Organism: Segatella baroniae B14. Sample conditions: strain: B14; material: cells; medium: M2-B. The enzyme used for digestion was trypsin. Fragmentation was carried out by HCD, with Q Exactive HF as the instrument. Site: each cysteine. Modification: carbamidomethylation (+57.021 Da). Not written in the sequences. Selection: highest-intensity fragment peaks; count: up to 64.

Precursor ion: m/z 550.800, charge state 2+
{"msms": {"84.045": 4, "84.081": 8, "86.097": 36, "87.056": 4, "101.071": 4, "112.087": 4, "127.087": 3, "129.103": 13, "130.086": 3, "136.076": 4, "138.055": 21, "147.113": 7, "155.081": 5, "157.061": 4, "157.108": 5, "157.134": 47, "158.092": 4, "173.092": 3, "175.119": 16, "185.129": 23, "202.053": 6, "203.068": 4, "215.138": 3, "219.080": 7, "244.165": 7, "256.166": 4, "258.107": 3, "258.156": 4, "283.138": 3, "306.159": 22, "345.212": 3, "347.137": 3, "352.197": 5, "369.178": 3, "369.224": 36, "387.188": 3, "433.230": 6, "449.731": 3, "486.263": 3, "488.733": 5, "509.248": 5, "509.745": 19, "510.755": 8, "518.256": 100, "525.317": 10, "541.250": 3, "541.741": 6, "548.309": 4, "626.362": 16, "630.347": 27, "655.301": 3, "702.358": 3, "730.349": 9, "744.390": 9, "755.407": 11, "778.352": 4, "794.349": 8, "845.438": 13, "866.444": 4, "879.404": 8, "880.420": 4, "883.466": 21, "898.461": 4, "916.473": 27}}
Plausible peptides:
  AIATNPSTTPK: high
Mods: none | Chemical formula: C47H81N13O17 | Calculated mass: 1099.5873 Da | Bond coverage: 7 of 10 | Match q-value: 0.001 | Cleavage: one end was not made by the enzyme | Order taken from the database: A1-I2, P6-T8
Marked peaks: 84.08 is immonium K-NH3, 86.10 is immonium L/I, 87.06 is immonium N, 129.10 is y1-H2O, 130.09 is y1-NH3, 147.11 is y1, 157.13 is a2, 185.13 is b2, 244.17 is y2, 256.17 is b3, 345.21 is y3, 387.19 is int. PSTT, 449.73 is y9-H2O²⁺, 630.35 is y6, 744.39 is y7, 845.44 is y8, 898.46 is y9-H2O, 916.47 is y9